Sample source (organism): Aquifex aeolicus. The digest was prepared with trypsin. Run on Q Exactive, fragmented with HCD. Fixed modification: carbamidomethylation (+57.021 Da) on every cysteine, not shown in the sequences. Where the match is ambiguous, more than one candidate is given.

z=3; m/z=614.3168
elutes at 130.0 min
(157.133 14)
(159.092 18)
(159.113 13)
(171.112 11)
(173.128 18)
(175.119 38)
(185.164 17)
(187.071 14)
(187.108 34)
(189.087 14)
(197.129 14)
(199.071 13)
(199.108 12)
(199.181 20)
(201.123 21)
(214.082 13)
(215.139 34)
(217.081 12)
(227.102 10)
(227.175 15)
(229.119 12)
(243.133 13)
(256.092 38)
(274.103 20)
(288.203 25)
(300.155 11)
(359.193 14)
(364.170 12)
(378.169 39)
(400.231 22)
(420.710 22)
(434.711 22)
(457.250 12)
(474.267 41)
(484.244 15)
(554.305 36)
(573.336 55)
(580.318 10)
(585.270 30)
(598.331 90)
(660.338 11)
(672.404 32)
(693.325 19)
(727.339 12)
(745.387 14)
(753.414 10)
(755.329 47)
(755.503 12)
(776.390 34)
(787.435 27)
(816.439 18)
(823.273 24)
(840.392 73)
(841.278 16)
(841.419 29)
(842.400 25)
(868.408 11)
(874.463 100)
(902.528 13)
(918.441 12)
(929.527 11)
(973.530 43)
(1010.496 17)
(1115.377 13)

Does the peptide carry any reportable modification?
None to report.

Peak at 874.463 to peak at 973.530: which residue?
The two peaks differ by 99.067; this matches valine (V), residue mass 99.068.

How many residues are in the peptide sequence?
Number of residues: 16.

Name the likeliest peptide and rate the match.
YSHVMHIVSDVVGELR (99%)

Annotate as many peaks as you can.
y8 at 874.463; y5 at 573.336; b6 at 755.329; y9 at 973.530; y4 at 474.267; b6^2 at 378.169; y1 at 175.119; y6 at 672.404; b10^2 at 585.270; y7 at 787.435; y2 at 288.203; b7^2 at 434.711; b8^2 at 484.244; a6 at 727.339; b7 at 868.408; int(GEL) at 300.155

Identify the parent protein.
Anthranilate synthase component 1 (trpE, O66849), residues 368 to 383.

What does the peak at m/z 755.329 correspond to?
m/z 755.329 is due to b6, that is, the first 6 residues (YSHVMH), charge 1+.